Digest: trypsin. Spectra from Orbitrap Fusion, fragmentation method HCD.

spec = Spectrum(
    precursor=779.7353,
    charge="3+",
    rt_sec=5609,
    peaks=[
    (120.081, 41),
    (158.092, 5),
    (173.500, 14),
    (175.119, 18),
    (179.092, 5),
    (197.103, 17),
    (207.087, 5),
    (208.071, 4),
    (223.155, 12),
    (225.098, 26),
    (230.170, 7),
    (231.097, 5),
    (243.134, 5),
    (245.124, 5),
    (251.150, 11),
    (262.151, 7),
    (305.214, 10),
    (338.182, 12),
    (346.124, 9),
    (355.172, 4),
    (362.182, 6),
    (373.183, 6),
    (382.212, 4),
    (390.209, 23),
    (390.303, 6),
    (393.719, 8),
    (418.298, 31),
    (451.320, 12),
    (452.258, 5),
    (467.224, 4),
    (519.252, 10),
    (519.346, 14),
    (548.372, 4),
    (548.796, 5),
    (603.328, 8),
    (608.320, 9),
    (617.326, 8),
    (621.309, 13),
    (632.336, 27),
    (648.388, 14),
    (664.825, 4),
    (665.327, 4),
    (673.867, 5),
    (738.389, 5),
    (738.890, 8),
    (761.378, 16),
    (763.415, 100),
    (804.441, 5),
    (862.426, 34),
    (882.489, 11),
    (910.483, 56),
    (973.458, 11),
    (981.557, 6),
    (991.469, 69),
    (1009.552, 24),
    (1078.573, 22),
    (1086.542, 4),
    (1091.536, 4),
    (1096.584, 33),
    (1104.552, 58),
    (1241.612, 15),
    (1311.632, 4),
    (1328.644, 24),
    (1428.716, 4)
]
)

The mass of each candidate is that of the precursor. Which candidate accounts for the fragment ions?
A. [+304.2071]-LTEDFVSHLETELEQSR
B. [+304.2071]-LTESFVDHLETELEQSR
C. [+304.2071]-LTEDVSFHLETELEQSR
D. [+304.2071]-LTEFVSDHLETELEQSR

The answer is A.

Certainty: 0.99
Assignments: b4 = 763.415 | y8 = 991.469 | y9 = 1104.552 | b5 = 910.483 | Imm-F = 120.081 | y7 = 862.426 | b7 = 1096.584 | b1 = 418.298 | y5 = 632.336 | internal SH = 225.098 | b6 = 1009.552 | y11 = 1328.644 | y3 = 390.209 | b7-H2O = 1078.573 | y1 = 175.119 | internal SH-CO = 197.103 | y6 = 761.378 | y10 = 1241.612 | b2 = 519.346 | b3 = 648.388 | y10(2+) = 621.309 | internal SHL = 338.182 | internal HL-CO = 223.155 | y8-H2O = 973.458 | internal HL = 251.150 | a5 = 882.489 | y4 = 519.252 | intact tag = 305.214 | b8-H2O(2+) = 608.320 | internal TED = 346.124 | b10(2+) isotope = 738.890 | b8(2+) = 617.326 | y2 = 262.151 | a6 = 981.557 | a1 = 390.303 | y3-NH3 = 373.183 | internal TE = 231.097 | internal LE = 243.134 | b9(2+) = 673.867 | y1-NH3 = 158.092 | b10(2+) = 738.389 | y2-NH3 = 245.124 | internal SH-H2O = 207.087 | internal SHLE = 467.224 | y9-H2O = 1086.542 | y11(2+) isotope = 665.327 | y11(2+) = 664.825